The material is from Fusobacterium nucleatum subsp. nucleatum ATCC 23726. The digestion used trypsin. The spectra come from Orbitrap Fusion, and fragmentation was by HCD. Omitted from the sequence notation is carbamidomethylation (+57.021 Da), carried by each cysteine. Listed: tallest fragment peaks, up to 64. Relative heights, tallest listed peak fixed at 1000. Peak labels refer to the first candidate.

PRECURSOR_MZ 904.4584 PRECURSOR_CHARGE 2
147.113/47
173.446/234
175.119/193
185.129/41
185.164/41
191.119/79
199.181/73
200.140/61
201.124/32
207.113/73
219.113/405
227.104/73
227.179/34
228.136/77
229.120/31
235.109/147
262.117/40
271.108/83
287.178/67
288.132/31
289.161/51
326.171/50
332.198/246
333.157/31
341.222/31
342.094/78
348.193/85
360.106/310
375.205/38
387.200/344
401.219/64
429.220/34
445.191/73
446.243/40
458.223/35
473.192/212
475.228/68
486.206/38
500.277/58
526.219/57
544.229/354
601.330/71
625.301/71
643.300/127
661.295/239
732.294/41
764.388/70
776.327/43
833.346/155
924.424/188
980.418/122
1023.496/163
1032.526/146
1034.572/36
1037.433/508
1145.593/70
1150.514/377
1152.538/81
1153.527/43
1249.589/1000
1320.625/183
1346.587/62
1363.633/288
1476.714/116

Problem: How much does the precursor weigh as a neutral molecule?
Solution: The calculation (m/z − 1.00728) × 2 returns 1806.902 Da.

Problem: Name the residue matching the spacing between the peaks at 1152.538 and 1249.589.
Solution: The peaks are 97.051 apart, matching proline (P) with residue mass 97.053.

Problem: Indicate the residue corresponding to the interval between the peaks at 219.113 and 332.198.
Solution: Gap 113.085: leucine or isoleucine (L/I), residue mass 113.084.

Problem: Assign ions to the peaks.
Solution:
ion	m/z
y10	1249.589
b2	219.113
y3	387.200
y11	1363.633
b3	332.198
y1	175.119
y7	924.424
y8	1023.496
y12	1476.714
y9	1152.538
a2	191.119
int LN	228.136
int PE	227.104
y5	601.330
y10++	625.301
y6	764.388
int LN-CO	200.140
int PEV	326.171
int AI	185.129
int EV-CO	201.124
int EV	229.120

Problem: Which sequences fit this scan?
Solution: FAILNPEVCYTIPDR
Estimated confidence: 0.99

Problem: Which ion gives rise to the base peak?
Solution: That peak, m/z 1249.589, is y10: the last 10 residues (PEVCYTIPDR), charge 1+.

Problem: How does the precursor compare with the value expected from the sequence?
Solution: Against the calculated m/z of 904.4560, the error is +2.6 ppm.

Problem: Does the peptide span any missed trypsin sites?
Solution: Missed sites: 0.